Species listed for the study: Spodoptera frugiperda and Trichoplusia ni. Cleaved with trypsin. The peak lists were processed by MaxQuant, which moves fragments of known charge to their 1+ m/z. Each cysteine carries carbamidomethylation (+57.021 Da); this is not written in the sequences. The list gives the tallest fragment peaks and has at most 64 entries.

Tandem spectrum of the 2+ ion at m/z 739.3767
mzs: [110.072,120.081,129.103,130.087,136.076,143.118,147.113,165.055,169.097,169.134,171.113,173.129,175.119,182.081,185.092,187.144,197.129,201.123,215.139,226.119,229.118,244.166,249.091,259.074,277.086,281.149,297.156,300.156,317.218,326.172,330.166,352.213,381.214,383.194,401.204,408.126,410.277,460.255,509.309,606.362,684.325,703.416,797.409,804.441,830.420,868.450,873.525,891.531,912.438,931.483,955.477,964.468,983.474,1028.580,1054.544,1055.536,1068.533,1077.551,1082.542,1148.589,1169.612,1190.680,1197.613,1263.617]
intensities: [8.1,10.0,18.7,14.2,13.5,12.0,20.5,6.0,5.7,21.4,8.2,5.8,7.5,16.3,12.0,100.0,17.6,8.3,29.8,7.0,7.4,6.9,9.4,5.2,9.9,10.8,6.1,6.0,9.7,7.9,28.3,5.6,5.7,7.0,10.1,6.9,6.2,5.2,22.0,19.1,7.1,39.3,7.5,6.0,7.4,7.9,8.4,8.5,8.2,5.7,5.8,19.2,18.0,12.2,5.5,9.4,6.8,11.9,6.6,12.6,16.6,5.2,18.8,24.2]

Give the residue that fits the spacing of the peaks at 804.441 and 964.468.
The gap equals 160.027 and corresponds to cysteine (C) with carbamidomethylation, which has a residue mass of 160.031.

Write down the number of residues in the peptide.
13 amino acid residues.

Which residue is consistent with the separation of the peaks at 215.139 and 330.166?
Gap of 115.027 observed, consistent with residue mass 115.027 for aspartate (D).

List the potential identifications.
TLDALCRPQAAVY
Confidence in the match: 0.99

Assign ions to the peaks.
182.081 = y1, 281.149 = y2, 804.441 = y7, 964.468 = y8, 1077.551 = y9, 1148.589 = y10, 1263.617 = y11, 215.139 = b2, 330.166 = b3, 401.204 = b4, 830.420 = b7, 1055.536 = b9, 1197.613 = b11, 197.129 = b2-H2O, 383.194 = b4-H2O, 187.144 = a2, 1169.612 = a11, 143.118 = internal-AV-CO, 171.113 = internal-AV, 201.123 = internal-LD-CO, 226.119 = internal-PQ, 229.118 = internal-LD, 297.156 = internal-PQA, 300.156 = internal-LDA, 136.076 = imm(Y)

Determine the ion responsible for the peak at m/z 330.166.
The signal at m/z 330.166 is annotated b3: the first 3 residues (TLD), charge 1+.